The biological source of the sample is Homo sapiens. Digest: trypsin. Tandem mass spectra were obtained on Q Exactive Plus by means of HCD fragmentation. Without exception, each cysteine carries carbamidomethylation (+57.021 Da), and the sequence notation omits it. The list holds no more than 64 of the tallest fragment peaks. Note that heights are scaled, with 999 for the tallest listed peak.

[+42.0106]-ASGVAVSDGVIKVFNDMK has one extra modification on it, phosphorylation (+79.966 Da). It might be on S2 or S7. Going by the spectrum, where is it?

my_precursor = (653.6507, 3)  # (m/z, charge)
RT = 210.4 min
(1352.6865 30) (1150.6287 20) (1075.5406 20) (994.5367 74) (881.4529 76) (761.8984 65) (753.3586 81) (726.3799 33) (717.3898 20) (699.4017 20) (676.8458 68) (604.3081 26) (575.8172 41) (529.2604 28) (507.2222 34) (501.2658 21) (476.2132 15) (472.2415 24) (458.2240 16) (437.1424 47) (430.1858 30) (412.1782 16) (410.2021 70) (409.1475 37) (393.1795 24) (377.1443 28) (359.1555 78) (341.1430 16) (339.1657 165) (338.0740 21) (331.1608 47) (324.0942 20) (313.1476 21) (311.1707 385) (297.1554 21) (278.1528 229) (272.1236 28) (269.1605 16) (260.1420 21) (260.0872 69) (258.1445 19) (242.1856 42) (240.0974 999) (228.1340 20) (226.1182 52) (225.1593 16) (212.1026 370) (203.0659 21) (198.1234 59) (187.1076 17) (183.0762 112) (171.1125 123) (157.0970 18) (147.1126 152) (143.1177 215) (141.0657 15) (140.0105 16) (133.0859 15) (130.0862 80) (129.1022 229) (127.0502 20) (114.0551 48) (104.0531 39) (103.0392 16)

The modification is located at S2, i.e. [+42.0106]-AS[+79.9663]GVAVSDGVIKVFNDMK. When tested against b4+ at 437.1424, y12++ at 676.8458 and y14++ at 761.8984, the placement at S2 holds and the placement at S7 does not.

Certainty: high
Matched peaks:
147.1126	y1+
278.1528	y2+
393.1795	y3+
507.2222	y4+
753.3586	y6+
881.4529	y7+
994.5367	y8+
1150.6287	y10+
575.8172	y10++
1352.6865	y12+
676.8458	y12++
726.3799	y13++
761.8984	y14++
114.0551	b1+
338.0740	b3+
437.1424	b4+
129.1022	y1-H2O+
130.0862	y1-NH3+
260.1420	y2-H2O+
183.0762	b2-H3PO4+
240.0974	b3-H3PO4+
339.1657	b4-H3PO4+
410.2021	b5-H3PO4+
409.1475	a4+
143.1177	int(VA-CO)
157.0970	int(GV)
171.1125	int(VA)
187.1076	int(VS)
203.0659	int(SD)
228.1340	int(GVA)
242.1856	int(IK)
258.1445	int(AVS)
260.0872	int(SDG)
272.1236	int(DGV)
324.0942	int(S[+79.9663]GV)
359.1555	int(VSDG)
377.1443	int(FND)
476.2132	int(VFND)
104.0531	Imm-M